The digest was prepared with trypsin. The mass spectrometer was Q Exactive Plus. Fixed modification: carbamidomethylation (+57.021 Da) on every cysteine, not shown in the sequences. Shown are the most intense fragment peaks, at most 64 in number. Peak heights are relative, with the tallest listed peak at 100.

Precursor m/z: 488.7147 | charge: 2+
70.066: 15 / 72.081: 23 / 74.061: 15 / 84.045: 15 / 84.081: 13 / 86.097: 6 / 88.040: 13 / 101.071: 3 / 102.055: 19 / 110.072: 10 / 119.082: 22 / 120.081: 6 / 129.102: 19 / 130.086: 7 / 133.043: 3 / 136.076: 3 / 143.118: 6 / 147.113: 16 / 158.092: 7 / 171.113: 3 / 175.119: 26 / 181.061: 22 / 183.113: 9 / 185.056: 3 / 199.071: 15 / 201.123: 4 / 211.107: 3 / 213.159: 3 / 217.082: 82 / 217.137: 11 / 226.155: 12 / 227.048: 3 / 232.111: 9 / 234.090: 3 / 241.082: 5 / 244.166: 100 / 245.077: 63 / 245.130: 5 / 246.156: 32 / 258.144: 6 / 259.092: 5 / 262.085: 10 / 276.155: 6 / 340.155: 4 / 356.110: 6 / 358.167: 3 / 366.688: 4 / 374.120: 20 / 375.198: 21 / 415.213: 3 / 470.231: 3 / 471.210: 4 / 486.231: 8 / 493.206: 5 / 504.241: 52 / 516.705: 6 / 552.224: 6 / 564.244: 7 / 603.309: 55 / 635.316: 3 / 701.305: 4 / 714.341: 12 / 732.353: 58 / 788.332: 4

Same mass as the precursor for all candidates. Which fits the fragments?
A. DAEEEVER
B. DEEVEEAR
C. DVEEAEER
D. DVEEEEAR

B. Looking at matched b and y ions, we get 1 for A, 8 for B, 2 for C and 4 for D.

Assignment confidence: very strong, 99%
Fragment ions:
m/z 217.08: a2
m/z 245.08: b2
m/z 732.35: y6
m/z 603.31: y5
m/z 504.24: y4
m/z 246.16: y2
m/z 175.12: y1
m/z 72.08: imm(V)
m/z 375.20: y3
m/z 374.12: b3
m/z 102.06: imm(E)
m/z 84.05: imm(E-H2O)
m/z 88.04: a1
m/z 714.34: y6-H2O
m/z 486.23: y4-H2O
m/z 158.09: y1-NH3
m/z 356.11: b3-H2O
m/z 241.08: int EE-H2O
m/z 259.09: int EE